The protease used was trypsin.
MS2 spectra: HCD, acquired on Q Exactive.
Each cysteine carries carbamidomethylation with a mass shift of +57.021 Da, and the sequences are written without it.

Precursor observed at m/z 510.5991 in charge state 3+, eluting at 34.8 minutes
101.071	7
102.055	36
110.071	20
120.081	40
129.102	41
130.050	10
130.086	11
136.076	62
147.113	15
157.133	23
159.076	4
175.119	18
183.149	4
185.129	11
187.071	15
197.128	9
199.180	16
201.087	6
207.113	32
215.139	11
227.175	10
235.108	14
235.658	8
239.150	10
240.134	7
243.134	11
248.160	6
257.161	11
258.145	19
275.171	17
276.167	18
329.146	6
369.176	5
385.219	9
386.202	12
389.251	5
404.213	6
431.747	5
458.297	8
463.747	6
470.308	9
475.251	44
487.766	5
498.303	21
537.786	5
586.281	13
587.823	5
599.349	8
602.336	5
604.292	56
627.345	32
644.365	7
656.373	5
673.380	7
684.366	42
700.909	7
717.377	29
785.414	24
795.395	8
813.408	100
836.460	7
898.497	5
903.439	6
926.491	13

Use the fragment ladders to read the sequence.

The precursor sits at m/z 510.5991 with charge 3+, so the neutral mass is 1528.775 Da.

From a start of water plus a proton (19.018), the y ions read from the C-terminal end:
y1 147.113: +128.095 = K
y2 275.171: +128.058 = Q
y3 404.213: +129.042 = E
y4 475.251: +71.038 = A
y5 604.292: +129.041 = E
y6 717.377: +113.085 = L/I
y ion 903.439: +186.062 = a gap, perhaps W, or A + D, or E + G
Last y ion to MH+: 626.34 = a stretch of undetermined residues

b ladder as read from the N-terminus, with a proton (1.007) as the base:
b ion 385.219: +384.212 = a stretch of undetermined residues
b ion 498.303: +113.084 = L/I
b ion 627.345: +129.042 = E
b ion 684.366: +57.021 = G
b ion 813.408: +129.042 = E
b ion 926.491: +113.083 = L/I

Sequence with mass gaps: {384.212}LEGELEAEQK. Each L may be isoleucine.

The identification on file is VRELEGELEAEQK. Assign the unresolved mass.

Gap 384.212 -> VRE (384.212)
Calculated mass 1528.773 Da; observed 1528.775 Da.

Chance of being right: 0.99
Peaks accounted for:
* 813.408 = b7
* 604.292 = y5
* 475.251 = y4
* 684.366 = b6
* 129.102 = y1-H2O
* 120.081 = b2-NH3(2+)
* 102.055 = E immonium
* 627.345 = b5
* 717.377 = y6
* 785.414 = a7
* 498.303 = b4
* 258.145 = y2-NH3
* 275.171 = y2
* 147.113 = y1
* 187.071 = int EG
* 926.491 = b8
* 586.281 = y5-H2O
* 386.202 = y3-H2O
* 215.139 = int EL-CO
* 243.134 = int EL
* 257.161 = y2-H2O
* 130.086 = y1-NH3
* 239.150 = b2-NH3
* 385.219 = b3
* 470.308 = a4
* 795.395 = b7-H2O
* 599.349 = a5
* 101.071 = Q immonium
* 329.146 = int AEQ
* 404.213 = y3
* 201.087 = int EA
* 903.439 = y8
* 463.747 = b8(2+)
* 898.497 = a8
* 656.373 = a6
* 159.076 = int EG-CO